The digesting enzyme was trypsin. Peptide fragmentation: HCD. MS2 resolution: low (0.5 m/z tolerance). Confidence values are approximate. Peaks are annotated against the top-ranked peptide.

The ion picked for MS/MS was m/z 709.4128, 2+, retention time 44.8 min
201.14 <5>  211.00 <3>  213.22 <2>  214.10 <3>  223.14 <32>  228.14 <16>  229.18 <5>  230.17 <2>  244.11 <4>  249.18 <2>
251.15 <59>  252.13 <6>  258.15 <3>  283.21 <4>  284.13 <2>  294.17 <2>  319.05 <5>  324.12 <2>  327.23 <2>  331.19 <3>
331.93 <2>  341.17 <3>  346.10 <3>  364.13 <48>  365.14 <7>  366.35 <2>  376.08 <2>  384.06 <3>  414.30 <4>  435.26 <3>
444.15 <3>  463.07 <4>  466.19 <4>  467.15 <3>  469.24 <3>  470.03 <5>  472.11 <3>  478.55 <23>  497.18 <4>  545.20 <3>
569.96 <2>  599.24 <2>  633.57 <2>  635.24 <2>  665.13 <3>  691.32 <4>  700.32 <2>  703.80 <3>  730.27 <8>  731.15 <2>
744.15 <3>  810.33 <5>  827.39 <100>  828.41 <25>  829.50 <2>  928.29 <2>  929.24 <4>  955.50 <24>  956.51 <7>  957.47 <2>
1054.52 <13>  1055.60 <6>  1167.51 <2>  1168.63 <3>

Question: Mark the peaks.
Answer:
331.19	y3 +GVR
444.15	y4 +I
545.20	y5 +T
730.27	y7 +GQ
827.39	y8 +P
955.50	y9 +K
478.55	y9^2
1054.52	y10 +V
251.15	b2 +SY
364.13	b3 +L
810.33	y8-17
346.10	b3-18
223.14	a2
435.26	a4
365.14	b3 iso1
731.15	y7 iso1
828.41	y8 iso1
1055.60	y10 iso1

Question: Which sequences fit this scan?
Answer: SYLVKPGQTIGVR (99%)

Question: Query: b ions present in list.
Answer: b2 and b3.

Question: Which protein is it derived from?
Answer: Small ribosomal subunit protein uS4 (rpsD, P21466), residues 130 to 142.

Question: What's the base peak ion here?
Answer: m/z 827.39 is labelled y8, which refers to the last 8 residues (PGQTIGVR), charge 1+.

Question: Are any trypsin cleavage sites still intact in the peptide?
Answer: No missed cleavages.